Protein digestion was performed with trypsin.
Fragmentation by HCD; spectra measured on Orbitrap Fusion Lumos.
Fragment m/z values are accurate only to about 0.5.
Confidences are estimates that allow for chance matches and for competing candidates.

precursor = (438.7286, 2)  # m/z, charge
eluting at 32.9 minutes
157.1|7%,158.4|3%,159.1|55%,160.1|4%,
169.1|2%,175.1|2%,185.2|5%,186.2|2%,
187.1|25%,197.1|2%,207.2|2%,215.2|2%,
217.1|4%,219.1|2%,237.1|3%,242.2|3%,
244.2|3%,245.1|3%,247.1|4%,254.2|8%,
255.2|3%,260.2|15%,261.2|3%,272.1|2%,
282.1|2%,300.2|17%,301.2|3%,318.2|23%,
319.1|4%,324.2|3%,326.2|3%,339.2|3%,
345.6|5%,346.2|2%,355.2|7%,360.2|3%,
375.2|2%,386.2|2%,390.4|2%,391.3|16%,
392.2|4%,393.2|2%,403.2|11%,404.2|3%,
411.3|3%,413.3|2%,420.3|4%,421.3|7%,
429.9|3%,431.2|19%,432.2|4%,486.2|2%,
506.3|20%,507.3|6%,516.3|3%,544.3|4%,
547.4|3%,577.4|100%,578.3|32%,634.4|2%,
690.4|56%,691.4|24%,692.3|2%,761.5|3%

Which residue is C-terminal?
K, lysine.

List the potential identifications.
1. DAIADMIK, confident

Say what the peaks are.
159.1 [a2]; 169.1 [b2-H2O]; 187.1 [b2]; 242.2 [y2-H2O]; 260.2 [y2]; 272.1 [a3]; 282.1 [b3-H2O]; 300.2 [b3]; 391.3 [y3]; 392.2 [y3 iso1]; 486.2 [b5]; 506.3 [y4]; 507.3 [y4 iso1]; 577.4 [y5]; 578.3 [y5 iso1]; 690.4 [y6]; 691.4 [y6 iso1]; 761.5 [y7]

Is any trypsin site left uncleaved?
There are none.